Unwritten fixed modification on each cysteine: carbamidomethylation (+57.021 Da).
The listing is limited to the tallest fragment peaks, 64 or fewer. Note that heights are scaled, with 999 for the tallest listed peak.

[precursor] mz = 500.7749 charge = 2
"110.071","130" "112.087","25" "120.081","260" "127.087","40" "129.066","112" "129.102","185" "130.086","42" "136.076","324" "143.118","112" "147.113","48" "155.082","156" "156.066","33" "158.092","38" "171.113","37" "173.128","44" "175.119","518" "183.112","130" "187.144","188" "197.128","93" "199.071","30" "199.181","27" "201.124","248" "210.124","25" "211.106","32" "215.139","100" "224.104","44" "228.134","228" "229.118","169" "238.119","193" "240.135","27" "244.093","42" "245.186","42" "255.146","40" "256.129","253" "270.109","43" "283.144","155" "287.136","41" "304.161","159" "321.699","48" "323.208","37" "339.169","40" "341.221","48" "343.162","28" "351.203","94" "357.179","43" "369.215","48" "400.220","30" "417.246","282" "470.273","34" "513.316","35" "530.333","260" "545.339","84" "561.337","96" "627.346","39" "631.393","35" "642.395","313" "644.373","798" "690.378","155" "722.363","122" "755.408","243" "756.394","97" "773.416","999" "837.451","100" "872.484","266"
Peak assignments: 175.119 y1 +R | 304.161 y2 +E | 417.246 y3 +L | 530.333 y4 +L | 644.373 y5 +N | 773.416 y6 +E | 872.484 y7 +V | 129.066 b2 +GA | 228.134 b3 +V | 357.179 b4 +E | 158.092 y1-NH3 | 287.136 y2-NH3 | 400.220 y3-NH3 | 627.346 y5-NH3 | 755.408 y6-H2O | 756.394 y6-NH3 | 210.124 b3-H2O | 339.169 b4-H2O | 143.118 int AV-CO | 171.113 int AV | 201.124 int VE-CO | 211.106 int VE-H2O | 229.118 int VE | 244.093 int EN | 341.221 int NLL | 343.162 int VEN | 112.087 R-NH3 immonium
Proposed peptides:
- GAVENLLER	0.99
Molecular formula: C42H73N13O15
Theoretical neutral mass: 999.5349 Da
Matched intensity: 56%

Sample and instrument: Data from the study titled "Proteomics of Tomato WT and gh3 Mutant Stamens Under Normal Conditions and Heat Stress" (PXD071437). In terms of species, the sample is from Solanum lycopersicum. Recorded for this sample: strain: Micro-Tom; material: stamens from 10 mm floral buds. Peptides were generated by digestion with trypsin. The experiment used Q Exactive as its mass spectrometer.